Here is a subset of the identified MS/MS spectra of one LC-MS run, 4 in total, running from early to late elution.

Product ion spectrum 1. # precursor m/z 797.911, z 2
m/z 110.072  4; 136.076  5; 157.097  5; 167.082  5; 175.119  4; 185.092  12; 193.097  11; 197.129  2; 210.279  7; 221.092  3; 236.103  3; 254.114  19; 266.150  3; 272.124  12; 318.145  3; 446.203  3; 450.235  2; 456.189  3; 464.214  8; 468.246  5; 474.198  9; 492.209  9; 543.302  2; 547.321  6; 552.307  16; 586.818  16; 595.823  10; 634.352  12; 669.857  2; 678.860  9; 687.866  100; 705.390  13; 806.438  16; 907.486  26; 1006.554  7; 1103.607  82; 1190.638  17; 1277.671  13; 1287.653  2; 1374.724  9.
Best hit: GYPSSPVTTASGTTLR 99%
Residues whose order the peaks leave open: G1-Y2, G12-L15
Matched peaks:
175.119 → y1
547.321 → y5
634.352 → y6
705.390 → y7
806.438 → y8
907.486 → y9
1006.554 → y10
1103.607 → y11
552.307 → y11²⁺
1190.638 → y12
595.823 → y12²⁺
1277.671 → y13
1374.724 → y14
687.866 → y14²⁺
221.092 → b2
318.145 → b3
492.209 → b5
543.302 → y11-H2O²⁺
586.818 → y12-H2O²⁺
678.860 → y14-H2O²⁺
474.198 → b5-H2O
193.097 → a2
464.214 → a5
157.097 → PS-CO internal
167.082 → PS-H2O internal
185.092 → PS internal
197.129 → PV internal
254.114 → PSS-H2O internal
272.124 → PSS internal
468.246 → PSSPV internal
136.076 → imm Y

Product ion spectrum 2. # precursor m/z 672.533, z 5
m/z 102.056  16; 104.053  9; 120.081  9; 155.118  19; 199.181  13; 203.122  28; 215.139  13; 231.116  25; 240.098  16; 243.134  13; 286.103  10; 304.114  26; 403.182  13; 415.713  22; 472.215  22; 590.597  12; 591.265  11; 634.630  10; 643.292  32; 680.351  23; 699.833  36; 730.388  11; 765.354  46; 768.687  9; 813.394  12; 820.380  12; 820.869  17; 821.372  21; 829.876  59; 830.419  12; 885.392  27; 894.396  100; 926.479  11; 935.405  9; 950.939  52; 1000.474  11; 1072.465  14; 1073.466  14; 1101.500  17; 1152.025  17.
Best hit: PSDRVM(ox)KLITSDVLEEMLNVHDHYQNMK 90%
Residues whose order the peaks leave open: P1-K7, S11-D12, N19-V20, H23-K28
Matched peaks:
820.380 → y6
935.405 → y7
1072.465 → y8
643.292 → y10²⁺
699.833 → y11²⁺
765.354 → y12²⁺
829.876 → y13²⁺
894.396 → y14²⁺
950.939 → y15²⁺
1000.474 → y16²⁺
1101.500 → y18²⁺
1152.025 → y19²⁺
830.419 → b7
415.713 → b7²⁺
680.351 → b12²⁺
820.869 → y13-H2O²⁺
885.392 → y14-H2O²⁺
813.394 → b7-NH3
926.479 → b8-NH3
215.139 → IT internal
243.134 → LE internal
286.103 → TSD-H2O internal
304.114 → TSD internal
403.182 → TSDV internal
102.056 → imm E
104.053 → imm M
821.372 → y13-H2O²⁺ iso1
1073.466 → y8 iso1

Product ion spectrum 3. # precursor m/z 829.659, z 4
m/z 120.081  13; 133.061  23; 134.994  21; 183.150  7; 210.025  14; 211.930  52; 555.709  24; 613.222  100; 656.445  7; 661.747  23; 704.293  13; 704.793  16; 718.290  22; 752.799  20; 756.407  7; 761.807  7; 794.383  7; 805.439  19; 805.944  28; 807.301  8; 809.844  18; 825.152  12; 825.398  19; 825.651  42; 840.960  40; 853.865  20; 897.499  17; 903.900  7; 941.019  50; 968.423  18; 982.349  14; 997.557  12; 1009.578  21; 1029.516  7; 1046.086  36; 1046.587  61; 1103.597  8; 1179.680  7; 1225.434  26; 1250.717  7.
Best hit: DDSTSHSDHQDPISLAVEMAAVN(deam)HTILALAR 90%
Residues whose order the peaks leave open: D1-H9, V17-M19, A21-V22, N23-T25, I26-R31
Matched peaks:
656.445 → y6
1009.578 → y9
1179.680 → y11
1250.717 → y12
805.439 → y15²⁺
840.960 → y16²⁺
897.499 → y17²⁺
941.019 → y18²⁺
997.557 → y19²⁺
1046.086 → y20²⁺
1103.597 → y21²⁺
982.349 → b9
555.709 → b10²⁺
1225.434 → b11
613.222 → b11²⁺
661.747 → b12²⁺
718.290 → b13²⁺
761.807 → b14²⁺
853.865 → b16²⁺
752.799 → b14-H2O²⁺
825.152 → precursor-H2O⁴⁺
825.398 → precursor-NH3⁴⁺
805.944 → y15²⁺ iso1
825.651 → precursor-NH3⁴⁺ iso1
1046.587 → y20²⁺ iso1

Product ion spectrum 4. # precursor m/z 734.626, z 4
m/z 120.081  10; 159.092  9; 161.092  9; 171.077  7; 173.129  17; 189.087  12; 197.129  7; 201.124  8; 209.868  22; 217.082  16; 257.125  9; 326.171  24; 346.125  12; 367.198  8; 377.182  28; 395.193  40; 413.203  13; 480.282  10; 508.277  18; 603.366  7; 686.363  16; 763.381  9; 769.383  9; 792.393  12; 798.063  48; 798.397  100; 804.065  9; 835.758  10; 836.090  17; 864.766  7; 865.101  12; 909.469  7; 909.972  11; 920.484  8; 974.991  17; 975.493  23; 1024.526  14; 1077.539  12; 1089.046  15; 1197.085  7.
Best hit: QLTSISEEVMDLAKHLPHAFSKLEN(deam)P 90%
Residues whose order the peaks leave open: Q1-T3, D11-P26
Matched peaks:
909.469 → y16²⁺
974.991 → y17²⁺
1024.526 → y18²⁺
1089.046 → y19²⁺
769.383 → y20³⁺
1197.085 → y21²⁺
798.397 → y21³⁺
836.090 → y22³⁺
865.101 → y23³⁺
326.171 → b3-NH3
413.203 → b4-NH3
120.081 → imm F
909.972 → y16²⁺ iso1
975.493 → y17²⁺ iso1

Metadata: The sample derives from Homo sapiens. Sample conditions: strain: U2OS; material: cells; method: Q Exactive HF; fraction: F5. These are HCD spectra.